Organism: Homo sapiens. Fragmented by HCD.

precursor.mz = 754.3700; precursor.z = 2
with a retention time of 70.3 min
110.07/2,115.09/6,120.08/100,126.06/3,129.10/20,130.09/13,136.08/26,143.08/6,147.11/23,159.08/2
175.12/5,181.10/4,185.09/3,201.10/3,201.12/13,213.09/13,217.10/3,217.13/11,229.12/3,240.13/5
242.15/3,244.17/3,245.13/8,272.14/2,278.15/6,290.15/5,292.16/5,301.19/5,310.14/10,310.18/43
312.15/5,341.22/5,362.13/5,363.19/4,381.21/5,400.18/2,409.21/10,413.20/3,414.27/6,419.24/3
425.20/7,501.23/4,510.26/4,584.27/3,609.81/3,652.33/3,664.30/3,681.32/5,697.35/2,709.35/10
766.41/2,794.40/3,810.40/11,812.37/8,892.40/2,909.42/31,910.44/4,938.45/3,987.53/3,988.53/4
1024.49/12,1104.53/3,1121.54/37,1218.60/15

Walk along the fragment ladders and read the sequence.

The neutral mass of the precursor (m/z 754.3700, 2+) is 1506.725 Da.

Stepping through the y ions from the C-terminus, beginning from water plus a proton (19.018):
y1 147.11: +128.09 = K
y2 310.18: +163.07 = Y
y3 425.20: +115.02 = D
y5 652.33: +227.13 = a gap, perhaps A + R, or L/I + N, or Q + V
y6 709.35: +57.02 = G
y7 810.40: +101.05 = T
y9 1024.49: +214.09 = a gap, perhaps D + V
y10 1121.54: +97.05 = P
y11 1218.60: +97.06 = P
Gap from the last y ion to MH+: 289.13 = a gap, left open

b series | from N-terminus | start H+ (1.007):
b2 143.08: +142.07 = perhaps A + A
b3 290.15: +147.07 = F

What the steps support is <142.07>FPP<214.09>TG<227.13>DYK; they leave the rest open.

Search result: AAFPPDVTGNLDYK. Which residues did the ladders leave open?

142.07 = AA (calculated 142.074)
214.09 = DV (calculated 214.095)
227.13 = NL (calculated 227.127)
Total: 1506.735 Da calculated, 1506.725 Da from the precursor.

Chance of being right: 90%
Peak annotations: 115.09 [a2]; 120.08 [imm. F]; 129.10 [y1-H2O]; 130.09 [y1-NH3]; 136.08 [imm. Y]; 143.08 [b2]; 147.11 [y1]; 159.08 [internal TG]; 185.09 [internal PD-CO]; 201.12 [internal VT]; 213.09 [internal PD]; 217.13 [internal FP-CO]; 229.12 [internal LD]; 245.13 [internal FP]; 272.14 [b3-H2O]; 290.15 [b3]; 292.16 [y2-H2O]; 310.14 [internal PPD]; 310.18 [y2]; 312.15 [internal PDV]; 400.18 [internal GNLD]; 409.21 [internal PPDV]; 413.20 [internal PDVT]; 425.20 [y3]; 510.26 [internal PPDVT]; 584.27 [internal PDVTGN]; 609.81 [y11²⁺]; 652.33 [y5]; 709.35 [y6]; 810.40 [y7]; 1024.49 [y9]; 1121.54 [y10]; 1218.60 [y11]